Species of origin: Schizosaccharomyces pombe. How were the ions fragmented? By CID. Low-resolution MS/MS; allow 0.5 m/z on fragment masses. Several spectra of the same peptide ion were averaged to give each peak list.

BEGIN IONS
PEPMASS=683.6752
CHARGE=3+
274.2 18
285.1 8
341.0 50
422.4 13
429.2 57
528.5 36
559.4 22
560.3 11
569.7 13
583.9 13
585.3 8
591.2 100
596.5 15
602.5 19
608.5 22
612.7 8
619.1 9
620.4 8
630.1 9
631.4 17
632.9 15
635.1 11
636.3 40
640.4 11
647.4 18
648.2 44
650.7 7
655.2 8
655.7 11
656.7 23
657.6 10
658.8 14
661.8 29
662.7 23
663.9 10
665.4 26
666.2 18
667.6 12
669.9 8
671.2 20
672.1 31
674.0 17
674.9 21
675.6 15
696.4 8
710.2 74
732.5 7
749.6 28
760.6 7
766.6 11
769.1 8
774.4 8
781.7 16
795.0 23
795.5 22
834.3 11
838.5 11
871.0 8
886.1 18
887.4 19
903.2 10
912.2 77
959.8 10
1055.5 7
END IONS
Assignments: 559.4 y5, 696.4 y6 +H, 422.4 y7++ +F, 1055.5 y9 +PD, 528.5 y9++, 636.3 y11++ +SE, 710.2 y12++ +F, 766.6 y13++ +I, 912.2 y16++ +SM(ox)G, 608.5 y16+++, 631.4 b6, 760.6 b7-H2O, 560.3 y5 isotope
Plausible peptides:
1. LLSM(ox)GIFSEPDFHPSLSR | very high
Modifications: oxidation on M4 | Protein match: Histone acetyltransferase type B catalytic subunit (hat1, Q9UTM7) | Order not shown by the fragments: S3-G5, S8-E9, P10-D11, P14-R18